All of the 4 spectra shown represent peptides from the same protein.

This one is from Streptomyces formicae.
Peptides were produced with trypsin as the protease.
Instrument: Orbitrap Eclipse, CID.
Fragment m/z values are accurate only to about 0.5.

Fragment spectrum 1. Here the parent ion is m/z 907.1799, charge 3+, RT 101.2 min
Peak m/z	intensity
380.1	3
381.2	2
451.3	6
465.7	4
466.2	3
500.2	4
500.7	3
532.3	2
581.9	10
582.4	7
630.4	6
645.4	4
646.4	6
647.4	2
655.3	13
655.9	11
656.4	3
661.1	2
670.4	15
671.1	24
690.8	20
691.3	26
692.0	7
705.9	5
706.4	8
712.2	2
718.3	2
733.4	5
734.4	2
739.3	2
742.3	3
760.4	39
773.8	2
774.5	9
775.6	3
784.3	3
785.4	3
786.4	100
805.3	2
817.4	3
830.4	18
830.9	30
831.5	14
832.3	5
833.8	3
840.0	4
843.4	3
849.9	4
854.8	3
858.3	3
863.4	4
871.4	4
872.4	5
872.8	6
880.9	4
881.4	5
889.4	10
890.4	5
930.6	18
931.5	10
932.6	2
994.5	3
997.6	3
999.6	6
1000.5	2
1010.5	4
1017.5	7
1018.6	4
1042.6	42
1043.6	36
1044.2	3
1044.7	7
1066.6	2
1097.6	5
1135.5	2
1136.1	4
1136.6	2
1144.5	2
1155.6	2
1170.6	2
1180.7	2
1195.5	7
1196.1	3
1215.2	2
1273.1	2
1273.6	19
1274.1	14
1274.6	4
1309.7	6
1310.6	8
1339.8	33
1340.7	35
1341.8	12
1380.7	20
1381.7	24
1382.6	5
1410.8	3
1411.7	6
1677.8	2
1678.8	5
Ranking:
1. [TMTpro]-QVLEGVSYEAPSIPIVSTLTGVR (0.99)
Peak assignments:
532.3 b2
645.4 b3
646.4 y6
647.4 y6 iso1
655.3 b9++
670.4 y13++
690.8 b10++
705.9 y14++
733.4 y7
734.4 y7 iso1
774.5 b4
775.6 b4 iso1
830.4 b13-H2O++
930.6 b6
931.5 b6 iso1
999.6 b7-H2O
1017.5 b7
1018.6 b7 iso1
1042.6 y10
1155.6 y11
1180.7 b8
1273.6 b22++
1309.7 b9
1339.8 y13
1380.7 b10
1410.8 y14
1677.8 b13

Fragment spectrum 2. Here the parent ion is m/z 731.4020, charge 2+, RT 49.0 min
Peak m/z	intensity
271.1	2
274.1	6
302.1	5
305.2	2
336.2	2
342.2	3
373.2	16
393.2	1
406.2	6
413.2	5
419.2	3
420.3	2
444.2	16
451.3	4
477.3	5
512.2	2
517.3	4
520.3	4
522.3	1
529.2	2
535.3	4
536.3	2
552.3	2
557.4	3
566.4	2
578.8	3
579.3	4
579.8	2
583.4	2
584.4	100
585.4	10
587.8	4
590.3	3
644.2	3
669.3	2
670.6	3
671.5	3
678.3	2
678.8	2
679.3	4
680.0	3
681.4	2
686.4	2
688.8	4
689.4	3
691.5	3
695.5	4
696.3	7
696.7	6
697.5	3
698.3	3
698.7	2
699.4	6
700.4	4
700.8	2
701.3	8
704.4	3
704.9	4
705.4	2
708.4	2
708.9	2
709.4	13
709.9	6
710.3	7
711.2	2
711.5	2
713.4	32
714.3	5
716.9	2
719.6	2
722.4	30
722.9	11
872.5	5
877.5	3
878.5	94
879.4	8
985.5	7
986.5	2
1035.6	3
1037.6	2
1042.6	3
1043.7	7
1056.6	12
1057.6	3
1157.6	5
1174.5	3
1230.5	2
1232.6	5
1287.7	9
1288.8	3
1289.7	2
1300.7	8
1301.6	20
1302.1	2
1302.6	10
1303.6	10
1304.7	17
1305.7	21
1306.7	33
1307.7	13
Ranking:
1. [TMTpro]-TAGTGADPAGALR (0.99)
Peak assignments:
342.2 y3-NH3
406.2 b1
477.3 b2
584.4 y6
585.4 y6 iso1
681.4 y7-H2O
699.4 y7
722.4 precursor-H2O++
878.5 b7
879.4 b7 iso1
985.5 y11
986.5 y11 iso1
1056.6 y12
1057.6 y12 iso1
1174.5 b11
1287.7 b12
1288.8 b12 iso1

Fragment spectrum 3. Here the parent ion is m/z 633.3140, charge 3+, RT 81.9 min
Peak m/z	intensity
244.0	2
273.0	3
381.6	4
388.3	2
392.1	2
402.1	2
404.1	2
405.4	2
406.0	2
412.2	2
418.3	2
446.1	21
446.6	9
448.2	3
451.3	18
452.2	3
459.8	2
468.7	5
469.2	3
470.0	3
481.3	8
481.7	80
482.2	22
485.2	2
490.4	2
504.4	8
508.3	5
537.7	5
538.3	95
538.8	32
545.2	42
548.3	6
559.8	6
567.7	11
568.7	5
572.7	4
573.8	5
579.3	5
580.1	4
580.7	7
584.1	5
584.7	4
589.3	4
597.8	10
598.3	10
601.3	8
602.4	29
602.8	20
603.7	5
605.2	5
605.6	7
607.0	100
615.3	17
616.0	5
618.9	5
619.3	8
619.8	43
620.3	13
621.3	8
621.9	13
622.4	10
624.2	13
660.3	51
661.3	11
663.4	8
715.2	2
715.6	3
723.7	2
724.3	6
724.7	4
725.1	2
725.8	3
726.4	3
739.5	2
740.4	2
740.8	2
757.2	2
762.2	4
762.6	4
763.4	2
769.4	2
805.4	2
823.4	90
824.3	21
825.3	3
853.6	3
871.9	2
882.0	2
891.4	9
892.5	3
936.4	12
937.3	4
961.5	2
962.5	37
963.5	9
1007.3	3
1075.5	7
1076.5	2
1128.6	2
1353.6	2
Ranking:
1. [TMTpro]-GWDVEALYDPSGER (0.99)
Peak assignments:
448.2 y4
468.7 y8++
481.7 b6++
504.4 y9++
538.3 b7++
545.2 y5
548.3 b2
619.8 b8++
660.3 y6
661.3 y6 iso1
663.4 b3
823.4 y7
824.3 y7 iso1
891.4 b5
892.5 b5 iso1
936.4 y8
937.3 y8 iso1
962.5 b6
963.5 b6 iso1
1075.5 b7
1076.5 b7 iso1
1353.6 b9

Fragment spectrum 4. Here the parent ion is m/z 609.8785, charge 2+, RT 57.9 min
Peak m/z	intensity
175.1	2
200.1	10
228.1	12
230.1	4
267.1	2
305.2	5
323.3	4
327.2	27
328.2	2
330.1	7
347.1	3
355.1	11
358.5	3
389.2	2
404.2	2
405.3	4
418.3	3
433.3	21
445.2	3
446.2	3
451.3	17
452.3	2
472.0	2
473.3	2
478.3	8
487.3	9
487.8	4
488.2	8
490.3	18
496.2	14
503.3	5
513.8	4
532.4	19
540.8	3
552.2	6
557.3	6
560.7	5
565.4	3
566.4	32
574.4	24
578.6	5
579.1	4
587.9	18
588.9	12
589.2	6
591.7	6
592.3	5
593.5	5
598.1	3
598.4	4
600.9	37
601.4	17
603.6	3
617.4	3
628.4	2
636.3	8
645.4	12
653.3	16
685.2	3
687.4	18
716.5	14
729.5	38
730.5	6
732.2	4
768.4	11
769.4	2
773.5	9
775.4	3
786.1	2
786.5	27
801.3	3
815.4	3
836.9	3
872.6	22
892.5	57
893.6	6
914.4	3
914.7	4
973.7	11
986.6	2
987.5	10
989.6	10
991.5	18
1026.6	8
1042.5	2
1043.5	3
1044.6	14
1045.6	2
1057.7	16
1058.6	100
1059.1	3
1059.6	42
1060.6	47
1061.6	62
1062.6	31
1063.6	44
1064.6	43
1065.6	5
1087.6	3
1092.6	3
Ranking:
1. [TMTpro]-QVLAGVTAR (0.99)
Peak assignments:
175.1 y1
347.1 y3
405.3 a1
433.3 b1
503.3 y5
532.4 b2
557.3 y6-NH3
574.4 y6
600.9 precursor-H2O++
617.4 a3
628.4 b3-NH3
645.4 b3
687.4 y7
716.5 b4
773.5 b5
786.5 y8
872.6 b6
973.7 b7
1026.6 b8-H2O
1044.6 b8
1045.6 b8 iso1

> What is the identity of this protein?
Malonyl CoA-acyl carrier protein transacylase (KY5_7337, A0A291QLM9).